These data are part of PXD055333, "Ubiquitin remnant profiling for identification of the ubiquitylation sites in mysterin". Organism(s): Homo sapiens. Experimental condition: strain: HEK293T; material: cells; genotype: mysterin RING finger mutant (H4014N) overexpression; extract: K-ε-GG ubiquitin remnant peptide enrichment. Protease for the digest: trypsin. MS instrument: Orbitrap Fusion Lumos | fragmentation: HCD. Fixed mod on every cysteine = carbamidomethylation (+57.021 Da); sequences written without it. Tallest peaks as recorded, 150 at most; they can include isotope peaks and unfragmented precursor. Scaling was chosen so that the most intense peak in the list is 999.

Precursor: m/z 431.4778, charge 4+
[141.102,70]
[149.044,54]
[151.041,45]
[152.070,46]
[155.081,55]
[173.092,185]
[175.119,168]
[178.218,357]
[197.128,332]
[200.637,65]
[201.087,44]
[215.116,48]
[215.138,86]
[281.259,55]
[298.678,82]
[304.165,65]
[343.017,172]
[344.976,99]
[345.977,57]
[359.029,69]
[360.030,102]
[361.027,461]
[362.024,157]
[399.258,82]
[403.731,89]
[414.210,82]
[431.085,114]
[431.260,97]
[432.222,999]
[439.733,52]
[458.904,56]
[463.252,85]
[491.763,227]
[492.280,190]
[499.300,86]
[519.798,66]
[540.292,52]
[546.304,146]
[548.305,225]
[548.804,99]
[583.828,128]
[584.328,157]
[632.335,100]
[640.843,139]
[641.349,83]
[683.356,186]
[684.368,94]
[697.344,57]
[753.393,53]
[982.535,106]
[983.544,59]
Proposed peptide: EIAENALGK(+114.04)HK(+114.04)ER (90%)
Modifications: a diglycine remnant of ubiquitin on K9 and a diglycine remnant of ubiquitin on K11
Formula: C71H119N25O25
Cleavages seen: 9 of 12
Protein match: Heterogeneous nuclear ribonucleoprotein H3 (HNRNPH3, P31942)
Peak labels:
| m/z | ion |
|---|---|
| 175.119 | y1 |
| 215.138 | a2 |
| 304.165 | y2 |
| 463.252 | y5 2+ |
| 491.763 | y6 2+ |
| 546.304 | y3 |
| 548.305 | y7 2+ |
| 548.804 | y7 2+ iso1 |
| 583.828 | y8 2+ |
| 584.328 | y8 2+ iso1 |
| 632.335 | y9-NH3 2+ |
| 640.843 | y9 2+ |
| 641.349 | y9 2+ iso1 |
| 683.356 | y4 |
| 982.535 | y6 |
| 983.544 | y6 iso1 |